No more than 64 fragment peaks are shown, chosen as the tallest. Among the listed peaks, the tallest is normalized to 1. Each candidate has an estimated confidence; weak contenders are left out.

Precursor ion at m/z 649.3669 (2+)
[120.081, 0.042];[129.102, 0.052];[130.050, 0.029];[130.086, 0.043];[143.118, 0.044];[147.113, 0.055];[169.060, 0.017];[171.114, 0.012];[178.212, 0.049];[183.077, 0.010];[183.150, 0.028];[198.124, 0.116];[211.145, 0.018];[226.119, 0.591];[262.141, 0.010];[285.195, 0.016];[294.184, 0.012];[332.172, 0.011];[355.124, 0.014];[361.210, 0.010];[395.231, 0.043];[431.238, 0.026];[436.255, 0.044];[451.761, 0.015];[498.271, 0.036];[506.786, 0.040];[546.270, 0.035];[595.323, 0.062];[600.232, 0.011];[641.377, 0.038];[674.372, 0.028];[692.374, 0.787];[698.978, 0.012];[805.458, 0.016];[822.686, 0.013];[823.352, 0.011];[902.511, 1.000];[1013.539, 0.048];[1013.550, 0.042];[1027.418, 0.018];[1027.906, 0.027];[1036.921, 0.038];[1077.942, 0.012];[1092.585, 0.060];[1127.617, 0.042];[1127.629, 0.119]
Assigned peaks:
147.11	y1
262.14	y2
361.21	y3
498.27	y4
595.32	y5
692.37	y6
805.46	y7
902.51	y8
451.76	y8++
1127.62	y10
171.11	b2
129.10	y1-H2O
130.09	y1-NH3
674.37	y6-H2O
1013.54	y9-NH3
506.79	y9-H2O++
143.12	a2
183.15	internal LP-CO
198.12	internal PQ-CO
211.15	internal LP
226.12	internal PQ
332.17	internal PPH
431.24	internal PPHV
436.26	internal LPQP
546.27	internal PPHVD
641.38	internal PLPPHV
Putative peptide: GLPQPLPPHVDK
Confidence in the match: high
Formula: C60H96N16O16 | Calculated monoisotopic mass: 1296.7190 Da | Precursor mass error: +0.2 ppm | Share of listed intensity explained: 84% | Organism: Trichoplusia ni | Neutral mass: 1296.719 Da | Order taken from the database: G1-L2, P3-Q4

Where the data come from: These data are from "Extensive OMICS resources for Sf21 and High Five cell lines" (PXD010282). Organisms in this study: Spodoptera frugiperda and Trichoplusia ni. The sample: strain: High Five; material: cells; extract: tryptic peptides, high pH reversed-phase prefractionated; method: MaxQuant Andromeda peak list, HCD FTMS. The peptides come from proteins digested with trypsin. Peaks come from MaxQuant's processed lists, in which most multiply charged fragments are given as 1+.